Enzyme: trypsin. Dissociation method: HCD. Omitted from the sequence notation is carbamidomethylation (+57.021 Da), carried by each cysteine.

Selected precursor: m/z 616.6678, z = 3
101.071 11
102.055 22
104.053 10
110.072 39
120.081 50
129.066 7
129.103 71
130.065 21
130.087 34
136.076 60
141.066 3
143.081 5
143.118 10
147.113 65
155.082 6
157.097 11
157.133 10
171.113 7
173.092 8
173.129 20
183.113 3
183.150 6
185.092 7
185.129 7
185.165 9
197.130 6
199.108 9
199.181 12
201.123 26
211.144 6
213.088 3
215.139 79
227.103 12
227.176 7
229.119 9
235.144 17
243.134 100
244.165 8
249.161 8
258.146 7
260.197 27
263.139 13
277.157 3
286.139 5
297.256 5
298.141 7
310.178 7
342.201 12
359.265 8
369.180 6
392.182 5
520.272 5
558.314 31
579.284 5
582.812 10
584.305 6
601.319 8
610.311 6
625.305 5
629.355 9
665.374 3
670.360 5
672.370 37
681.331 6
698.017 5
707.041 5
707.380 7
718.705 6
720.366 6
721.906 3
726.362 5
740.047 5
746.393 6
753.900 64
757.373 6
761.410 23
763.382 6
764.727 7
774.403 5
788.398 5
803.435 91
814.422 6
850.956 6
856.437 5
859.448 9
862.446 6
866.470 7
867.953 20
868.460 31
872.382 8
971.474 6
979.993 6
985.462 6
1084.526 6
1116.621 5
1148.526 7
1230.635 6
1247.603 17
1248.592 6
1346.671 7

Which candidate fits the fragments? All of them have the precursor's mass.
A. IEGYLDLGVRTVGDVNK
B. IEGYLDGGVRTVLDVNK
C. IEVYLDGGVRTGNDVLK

Selected: C, IEVYLDGGVRTGNDVLK. b and y ions matched to peaks: 5 for A, 4 for B and 11 for C.

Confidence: very strong
Ions assigned: 102.055 -> immonium E, 129.103 -> y1-H2O, 130.087 -> y1-NH3, 136.076 -> immonium Y, 147.113 -> y1, 157.097 -> internal GV, 201.123 -> internal EV-CO, 215.139 -> a2, 229.119 -> internal EV, 235.144 -> internal VY-CO, 243.134 -> b2, 249.161 -> internal YL-CO, 260.197 -> y2, 263.139 -> internal VY, 277.157 -> internal YL, 286.139 -> internal LDG, 342.201 -> b3, 359.265 -> y3, 392.182 -> internal EVY, 558.314 -> y11++, 672.370 -> y13++, 753.900 -> y14++, 803.435 -> y15++, 859.448 -> y16-NH3++, 867.953 -> y16++, 868.460 -> y16++ isotope, 1230.635 -> y12